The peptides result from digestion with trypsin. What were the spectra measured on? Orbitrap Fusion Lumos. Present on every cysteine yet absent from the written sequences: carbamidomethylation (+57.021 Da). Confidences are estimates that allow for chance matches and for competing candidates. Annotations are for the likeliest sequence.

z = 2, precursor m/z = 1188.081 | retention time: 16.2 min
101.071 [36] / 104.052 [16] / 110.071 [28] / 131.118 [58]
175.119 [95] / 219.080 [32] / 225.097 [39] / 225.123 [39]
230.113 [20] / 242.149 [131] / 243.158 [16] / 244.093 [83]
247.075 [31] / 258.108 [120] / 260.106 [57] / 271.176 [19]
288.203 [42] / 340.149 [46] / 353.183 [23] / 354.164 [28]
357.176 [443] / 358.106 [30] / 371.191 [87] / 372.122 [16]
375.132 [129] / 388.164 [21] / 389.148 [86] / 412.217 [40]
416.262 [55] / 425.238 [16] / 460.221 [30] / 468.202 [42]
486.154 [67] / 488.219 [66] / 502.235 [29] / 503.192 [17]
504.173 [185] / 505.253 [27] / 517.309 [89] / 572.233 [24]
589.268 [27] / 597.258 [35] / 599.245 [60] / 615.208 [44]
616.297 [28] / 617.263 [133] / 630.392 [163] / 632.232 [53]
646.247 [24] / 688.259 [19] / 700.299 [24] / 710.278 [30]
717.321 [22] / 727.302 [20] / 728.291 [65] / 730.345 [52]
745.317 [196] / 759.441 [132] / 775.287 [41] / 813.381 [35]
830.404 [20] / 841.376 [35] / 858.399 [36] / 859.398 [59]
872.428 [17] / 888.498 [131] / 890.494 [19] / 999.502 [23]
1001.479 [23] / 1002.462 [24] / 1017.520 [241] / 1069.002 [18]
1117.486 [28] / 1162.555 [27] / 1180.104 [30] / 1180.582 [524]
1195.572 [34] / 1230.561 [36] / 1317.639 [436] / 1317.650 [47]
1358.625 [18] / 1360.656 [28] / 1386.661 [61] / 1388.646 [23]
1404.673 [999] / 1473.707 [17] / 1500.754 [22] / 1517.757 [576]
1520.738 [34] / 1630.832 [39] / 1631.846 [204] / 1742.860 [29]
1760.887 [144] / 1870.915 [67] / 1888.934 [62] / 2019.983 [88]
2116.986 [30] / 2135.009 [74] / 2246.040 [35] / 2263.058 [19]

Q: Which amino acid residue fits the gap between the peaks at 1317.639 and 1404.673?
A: The gap is 87.034, which matches serine (S), residue mass 87.032.

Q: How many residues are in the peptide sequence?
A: 19 amino acid residues.

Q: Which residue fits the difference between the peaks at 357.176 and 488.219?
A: It works out to 131.043, which fits methionine (M) (residue mass 131.040).

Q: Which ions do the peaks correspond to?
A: 175.119 (y_1), 288.203 (y_2), 416.262 (y_3), 517.309 (y_4), 630.392 (y_5), 759.441 (y_6), 1017.520 (y_8), 1180.582 (y_9), 1317.639 (y_10), 1404.673 (y_11), 1517.757 (y_12), 1630.832 (y_13), 242.149 (b_2), 357.176 (b_3), 488.219 (b_4), 745.317 (b_6), 858.399 (b_7), 1195.572 (b_10), 271.176 (y_2-NH3), 999.502 (y_8-H2O), 1386.661 (y_11-H2O), 1742.860 (y_14-NH3), 1870.915 (y_15-NH3), 1001.479 (y_16-NH3²⁺), 2116.986 (y_17-NH3), 225.123 (b_2-NH3), 340.149 (b_3-NH3), 599.245 (b_5-NH3), 727.302 (b_6-H2O), 728.291 (b_6-NH3), 841.376 (b_7-NH3), 460.221 (a_4), 717.321 (a_6), 830.404 (a_7), 219.080 (int DM-CO), 225.097 (int SH), 230.113 (int TQ), 244.093 (int QD), 247.075 (int DM), 258.108 (int QE), 260.106 (int MQ), 353.183 (int QEI-H2O), 371.191 (int QEI), 375.132 (int QDM), 388.164 (int SHY), 389.148 (int MQE), 502.235 (int MQEI), 503.192 (int QDMQ), 504.173 (int DMQE), 101.071 (Imm-Q), 104.052 (Imm-M), 110.071 (Imm-H)

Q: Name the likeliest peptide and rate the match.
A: LQDMQEIISHYEEELTQLR, 0.99

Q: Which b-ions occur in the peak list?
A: b2, b3, b4, b6, b7 and b10.

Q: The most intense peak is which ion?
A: The signal at m/z 1404.673 corresponds to y_11, namely the last 11 residues (SHYEEELTQLR), charge 1+.

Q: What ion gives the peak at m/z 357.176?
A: m/z 357.176 is labelled b_3, which refers to the first 3 residues (LQD), charge 1+.

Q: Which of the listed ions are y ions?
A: y1, y2, y3, y4, y5, y6, y8, y9, y10, y11, y12 and y13.